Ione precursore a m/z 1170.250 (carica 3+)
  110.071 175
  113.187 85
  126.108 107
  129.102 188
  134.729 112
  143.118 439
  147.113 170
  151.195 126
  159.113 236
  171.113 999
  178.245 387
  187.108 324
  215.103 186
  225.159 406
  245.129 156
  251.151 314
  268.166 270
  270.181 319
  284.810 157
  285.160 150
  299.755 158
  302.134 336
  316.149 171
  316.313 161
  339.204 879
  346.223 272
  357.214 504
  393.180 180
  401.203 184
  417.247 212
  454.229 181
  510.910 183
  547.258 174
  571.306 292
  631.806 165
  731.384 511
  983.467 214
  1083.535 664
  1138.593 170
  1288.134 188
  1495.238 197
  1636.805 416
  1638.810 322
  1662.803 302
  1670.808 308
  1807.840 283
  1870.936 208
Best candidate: AVVSVDVTM[Oxidation]QALNPFIHSIDIVC[Carbamidomethyl]HDWQNVGK (fairly confident, 90%)
PTMs: oxidation on M9 and carbamidomethylation on C23 | Calculated mass: 3507.7279 Da | Matched intensity: 55% | Backbone bonds with an ion: 10 of 30 | Precursor neutral mass: 3507.728 Da
Peak labels:
mz,ion
110.071,imm. H
129.102,y1-H2O
143.118,a2
147.113,y1
171.113,b2
187.108,y2-NH3
215.103,int(VD)
245.129,int(PF)
251.151,int(IH)
270.181,b3
302.134,int(SVD)
316.149,int(DVT)
339.204,b4-H2O
357.214,b4
401.203,int(VSVD)
417.247,y4
571.306,b6
731.384,y6
983.467,y8
1670.808,y14
1807.840,y15

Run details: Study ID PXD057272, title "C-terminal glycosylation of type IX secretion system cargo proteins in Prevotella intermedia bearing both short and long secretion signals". Species: Prevotella intermedia ATCC 25611 = DSM 20706. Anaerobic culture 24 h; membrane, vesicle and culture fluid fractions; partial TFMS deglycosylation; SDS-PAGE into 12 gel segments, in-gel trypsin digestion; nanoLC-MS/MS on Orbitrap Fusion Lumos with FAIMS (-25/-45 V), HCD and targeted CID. Recorded for this sample: strain: ATCC 25611; medium: brain-heart infusion and tryptic soy broth with hemin, vitamin K and cysteine; time: 24 h growth. The peptides result from digestion with trypsin. Recorded on Orbitrap Fusion Lumos.